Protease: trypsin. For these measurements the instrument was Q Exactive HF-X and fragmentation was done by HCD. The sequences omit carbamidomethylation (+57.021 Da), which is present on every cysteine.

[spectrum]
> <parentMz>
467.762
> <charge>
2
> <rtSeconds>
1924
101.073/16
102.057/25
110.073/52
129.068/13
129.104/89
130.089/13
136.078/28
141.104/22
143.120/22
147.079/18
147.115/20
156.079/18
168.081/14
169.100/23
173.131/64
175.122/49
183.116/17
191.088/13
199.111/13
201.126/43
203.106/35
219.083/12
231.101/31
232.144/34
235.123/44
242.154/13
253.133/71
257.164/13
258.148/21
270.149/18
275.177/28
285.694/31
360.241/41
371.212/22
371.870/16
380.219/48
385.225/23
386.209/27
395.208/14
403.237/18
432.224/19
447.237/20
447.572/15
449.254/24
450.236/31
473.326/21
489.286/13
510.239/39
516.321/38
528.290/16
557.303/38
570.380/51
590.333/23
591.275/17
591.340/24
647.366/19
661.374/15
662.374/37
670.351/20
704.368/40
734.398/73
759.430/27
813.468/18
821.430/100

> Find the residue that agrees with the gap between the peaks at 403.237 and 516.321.
The spacing comes out at 113.084. That corresponds to leucine or isoleucine (L/I), residue mass 113.084.

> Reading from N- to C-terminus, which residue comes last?
It is lysine (K).

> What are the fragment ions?
imm(Q): 101.07
y1-H2O+: 129.10
y1-NH3+: 130.09
y1+: 147.12
a2+: 173.13
b2-H2O+: 183.12
b2+: 201.13
y2-H2O+: 257.16
y2-NH3+: 258.15
b3-H2O+: 270.15
y2+: 275.18
y3-H2O+: 385.23
y3-NH3+: 386.21
y3+: 403.24
y4+: 516.32
y5+: 647.37
y6+: 734.40
y7+: 821.43

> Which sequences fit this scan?
  ISSMLQQK (secure, 99%)
Probable second peptide in the scan: QGINDPEHYNEPLKGR, charge 4, m/z 467.49; its peaks: y1+ 175.12, y2+ 232.14, y3+ 360.24, y4+ 473.33, y5+ 570.38, y7+ 813.47